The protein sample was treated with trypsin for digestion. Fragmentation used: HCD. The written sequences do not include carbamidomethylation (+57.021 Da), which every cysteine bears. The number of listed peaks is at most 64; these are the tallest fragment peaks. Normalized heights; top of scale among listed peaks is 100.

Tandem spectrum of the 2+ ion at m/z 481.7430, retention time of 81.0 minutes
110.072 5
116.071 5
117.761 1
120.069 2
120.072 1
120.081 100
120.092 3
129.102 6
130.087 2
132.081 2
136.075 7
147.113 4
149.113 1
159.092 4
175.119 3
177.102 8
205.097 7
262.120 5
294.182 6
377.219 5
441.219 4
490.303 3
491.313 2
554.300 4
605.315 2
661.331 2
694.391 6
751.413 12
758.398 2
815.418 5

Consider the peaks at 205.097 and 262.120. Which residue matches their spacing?
It works out to 57.023, which fits glycine (G) (residue mass 57.021).

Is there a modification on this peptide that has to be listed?
Yes: oxidation on M6.

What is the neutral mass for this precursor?
Neutral mass = 2 × (m/z − 1.00728) = 961.471 Da.

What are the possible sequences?
FGGFLM(ox)FK 99%

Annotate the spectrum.
147.113 y1; 294.182 y2; 441.219 y3; 554.300 y4; 758.398 y6; 815.418 y7; 205.097 b2; 262.120 b3; 129.102 y1-H2O; 130.087 y1-NH3; 377.219 y3-CH4SO; 490.303 y4-CH4SO; 694.391 y6-CH4SO; 751.413 y7-CH4SO; 605.315 b6-CH4SO; 177.102 a2; 120.081 imm(F)

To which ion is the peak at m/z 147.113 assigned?
The ion observed at m/z 147.113 is y1. It represents the last residue (K), charge 1+.

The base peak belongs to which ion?
You are looking at imm(F) at m/z 120.081, which corresponds to the immonium ion of phenylalanine.

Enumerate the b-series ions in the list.
b2 and b3.

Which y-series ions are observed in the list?
y1, y2, y3, y4, y6 and y7.